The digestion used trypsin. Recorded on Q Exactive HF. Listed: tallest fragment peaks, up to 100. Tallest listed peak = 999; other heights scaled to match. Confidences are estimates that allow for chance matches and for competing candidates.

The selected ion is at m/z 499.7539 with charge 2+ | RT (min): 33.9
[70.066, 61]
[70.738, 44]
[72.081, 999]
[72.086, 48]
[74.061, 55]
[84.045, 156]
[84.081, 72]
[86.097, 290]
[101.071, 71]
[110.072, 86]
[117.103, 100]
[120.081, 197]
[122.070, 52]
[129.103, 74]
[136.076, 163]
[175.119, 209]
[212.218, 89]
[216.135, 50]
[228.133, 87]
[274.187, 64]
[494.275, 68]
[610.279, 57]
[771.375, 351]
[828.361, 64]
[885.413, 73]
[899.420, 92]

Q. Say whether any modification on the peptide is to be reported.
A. No reportable modification.

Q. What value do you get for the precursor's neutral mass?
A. 997.493 Da, which is the difference m/z − 1.00728 multiplied by 2.

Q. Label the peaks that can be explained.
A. 175.119 [y1]; 274.187 [y2]; 494.275 [y4]; 771.375 [y6]; 899.420 [y7]; 228.133 [b2]; 72.081 [immonium V]; 84.045 [immonium Q-NH3]; 101.071 [immonium Q]; 136.076 [immonium Y]

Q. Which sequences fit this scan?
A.
- VQNYYGVR (probable)

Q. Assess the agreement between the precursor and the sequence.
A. theoretical_mz=499.7563; error=-4.9 ppm.

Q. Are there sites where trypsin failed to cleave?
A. Count: 0.

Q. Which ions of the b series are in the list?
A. b2.